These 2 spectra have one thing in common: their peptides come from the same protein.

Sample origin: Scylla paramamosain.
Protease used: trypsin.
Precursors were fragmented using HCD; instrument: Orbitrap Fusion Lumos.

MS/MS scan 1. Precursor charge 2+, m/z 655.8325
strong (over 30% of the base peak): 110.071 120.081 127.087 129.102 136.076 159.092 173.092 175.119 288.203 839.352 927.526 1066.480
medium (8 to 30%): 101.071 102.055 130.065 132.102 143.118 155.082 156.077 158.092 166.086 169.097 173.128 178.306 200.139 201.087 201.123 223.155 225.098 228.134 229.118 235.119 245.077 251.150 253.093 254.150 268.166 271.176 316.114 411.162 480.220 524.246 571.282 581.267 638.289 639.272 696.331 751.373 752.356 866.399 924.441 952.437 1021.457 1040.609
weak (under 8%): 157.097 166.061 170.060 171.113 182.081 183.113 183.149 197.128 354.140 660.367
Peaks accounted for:
y1 +L 132.102
b2 +AE 201.087
b3 +D 316.114
b8 839.352
b9 +L 952.437
b10 +N 1066.480
a2 173.092
a9 924.441
internal THD 354.140
internal GTHD 411.162
internal HDLN 480.220
immonium E 102.055
immonium H 110.071
Putative peptide: AEDLGTHDLNIL
Confidence: confident, 99%

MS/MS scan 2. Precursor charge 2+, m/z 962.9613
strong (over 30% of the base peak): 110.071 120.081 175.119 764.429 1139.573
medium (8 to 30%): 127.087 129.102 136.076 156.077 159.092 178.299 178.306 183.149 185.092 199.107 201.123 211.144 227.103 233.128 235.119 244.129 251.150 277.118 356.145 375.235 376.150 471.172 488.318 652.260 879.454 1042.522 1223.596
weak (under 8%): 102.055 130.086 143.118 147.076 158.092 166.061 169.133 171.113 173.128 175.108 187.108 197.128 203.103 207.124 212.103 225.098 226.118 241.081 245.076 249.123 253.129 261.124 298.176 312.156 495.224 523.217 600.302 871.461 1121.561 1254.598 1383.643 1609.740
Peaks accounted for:
y1 +R 175.119
y3 +SI 375.235
y4 +I 488.318
y6 +FE 764.429
y7 +D 879.454
y8 +Y 1042.522
y9 +P 1139.573
y10 +D 1254.598
y11 +E 1383.643
y13 +PE 1609.740
b2 +TT 203.103
y1-NH3 158.092
y9-H2O 1121.561
b2-H2O 185.092
b3-H2O 298.176
a2 175.108
internal IS-CO 173.128
internal LP-CO 183.149
internal PE-CO 199.107
internal IS 201.123
internal LP 211.144
internal PE 227.103
internal PY-CO 233.128
internal ED 245.076
internal FE-CO 249.123
internal PY 261.124
internal FE 277.118
internal PEE 356.145
internal DPY 376.150
internal PEED 471.172
internal PYDF 523.217
internal PYDFE 652.260
immonium E 102.055
immonium F 120.081
immonium Y 136.076
Putative peptide: TTLPEEDPYDFEISIR
Confidence: confident, 99%

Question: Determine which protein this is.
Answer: Epidermal cell surface receptor (O3P69_006595, A0AAW0U3A4).